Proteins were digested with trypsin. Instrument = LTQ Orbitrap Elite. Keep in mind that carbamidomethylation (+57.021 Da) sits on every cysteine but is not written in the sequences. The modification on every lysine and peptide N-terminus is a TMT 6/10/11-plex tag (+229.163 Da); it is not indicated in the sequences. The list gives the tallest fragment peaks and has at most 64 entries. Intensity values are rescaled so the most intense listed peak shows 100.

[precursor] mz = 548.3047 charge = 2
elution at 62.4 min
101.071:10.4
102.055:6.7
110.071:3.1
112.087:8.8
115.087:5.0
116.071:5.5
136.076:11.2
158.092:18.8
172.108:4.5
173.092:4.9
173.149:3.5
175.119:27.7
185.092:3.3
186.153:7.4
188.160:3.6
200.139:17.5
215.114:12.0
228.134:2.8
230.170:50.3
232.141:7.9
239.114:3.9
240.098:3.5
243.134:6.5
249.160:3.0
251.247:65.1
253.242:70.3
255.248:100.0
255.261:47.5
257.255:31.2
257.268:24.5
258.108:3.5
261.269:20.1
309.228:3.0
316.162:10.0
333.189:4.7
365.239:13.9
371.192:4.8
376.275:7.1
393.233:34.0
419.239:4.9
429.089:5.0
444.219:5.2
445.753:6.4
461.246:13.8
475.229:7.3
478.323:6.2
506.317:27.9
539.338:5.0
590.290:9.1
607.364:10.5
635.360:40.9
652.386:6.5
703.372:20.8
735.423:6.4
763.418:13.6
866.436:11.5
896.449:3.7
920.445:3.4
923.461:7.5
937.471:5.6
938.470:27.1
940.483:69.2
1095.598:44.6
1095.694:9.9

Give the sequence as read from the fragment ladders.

From precursor m/z 548.3047 and charge 2+, the neutral mass comes to 1094.595 Da.

y ladder as read from the C-terminus, with water plus a proton (19.018) as the base:
y1 175.119: +156.101 = R
y2 232.141: +57.022 = G
y3 333.189: +101.048 = T
y4 461.246: +128.057 = Q
y5 590.290: +129.044 = E
y6 703.372: +113.082 = L/I
Between the last y ion and the whole peptide (MH+): 392.23 = Y with the terminal +229.16

From the N-terminus, the b series, with one proton (1.007) as its origin:
b1 393.233: +392.226 = Y with the terminal +229.16
b2 506.317: +113.084 = L/I
b3 635.360: +129.043 = E
b4 763.418: +128.058 = Q
How far from the last b ion to MH+ minus water? 314.17 = unidentified residues

The peptide comes out as YLEQTGR, calculated mass 1094.592 Da. Caveat: nothing in these steps tells L from I.

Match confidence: confident, 99%
Fragment assignments:
175.12  y1
232.14  y2
333.19  y3
461.25  y4
590.29  y5
703.37  y6
393.23  b1
506.32  b2
635.36  b3
763.42  b4
158.09  y1-NH3
215.11  y2-NH3
316.16  y3-NH3
444.22  y4-NH3
365.24  a1
478.32  a2
607.36  a3
735.42  a4
1095.60  parent
371.19  int LEQ
101.07  immonium Q
102.06  immonium E
112.09  immonium R-NH3
136.08  immonium Y
230.17  intact tag